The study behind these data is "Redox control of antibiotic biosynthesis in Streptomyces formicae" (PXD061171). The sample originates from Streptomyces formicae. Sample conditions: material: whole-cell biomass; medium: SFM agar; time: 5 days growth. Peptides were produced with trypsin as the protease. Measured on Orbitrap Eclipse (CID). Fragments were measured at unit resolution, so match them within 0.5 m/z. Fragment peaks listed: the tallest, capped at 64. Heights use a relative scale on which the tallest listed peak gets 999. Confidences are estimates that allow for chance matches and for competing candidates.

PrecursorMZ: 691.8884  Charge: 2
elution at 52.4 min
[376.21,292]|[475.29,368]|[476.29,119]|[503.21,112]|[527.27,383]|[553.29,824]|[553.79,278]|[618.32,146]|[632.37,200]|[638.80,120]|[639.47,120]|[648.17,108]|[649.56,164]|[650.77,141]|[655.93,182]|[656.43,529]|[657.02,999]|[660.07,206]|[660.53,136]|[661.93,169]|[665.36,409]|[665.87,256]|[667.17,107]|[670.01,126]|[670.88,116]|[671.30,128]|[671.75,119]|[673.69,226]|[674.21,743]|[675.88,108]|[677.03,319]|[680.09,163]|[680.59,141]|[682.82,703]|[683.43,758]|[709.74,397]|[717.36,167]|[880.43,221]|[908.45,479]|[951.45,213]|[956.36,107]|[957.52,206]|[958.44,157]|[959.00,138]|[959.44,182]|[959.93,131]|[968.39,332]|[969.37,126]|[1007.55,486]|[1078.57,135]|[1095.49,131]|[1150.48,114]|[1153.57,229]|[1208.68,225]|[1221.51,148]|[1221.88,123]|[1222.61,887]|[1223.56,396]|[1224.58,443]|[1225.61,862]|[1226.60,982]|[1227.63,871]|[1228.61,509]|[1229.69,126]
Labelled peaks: 503.21 = y5, 908.45 = y9, 1007.55 = y10, 376.21 = b1, 475.29 = b2, 717.36 = b5, 880.43 = b6, 951.45 = b7, 1095.49 = b9, 1208.68 = b10, 1078.57 = b9-NH3, 632.37 = a4, 682.82 = precursor-H2O++, 476.29 = b2 isotope
Possible peptides:
#1 [TMTpro]-AVGQGYASGLR | 0.99
PTMs: a TMTpro tag on the N-terminus
Calculated mass: 1381.7639 Da
Bonds covered: 7 of 10
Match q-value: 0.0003
Neutral mass: 1381.762 Da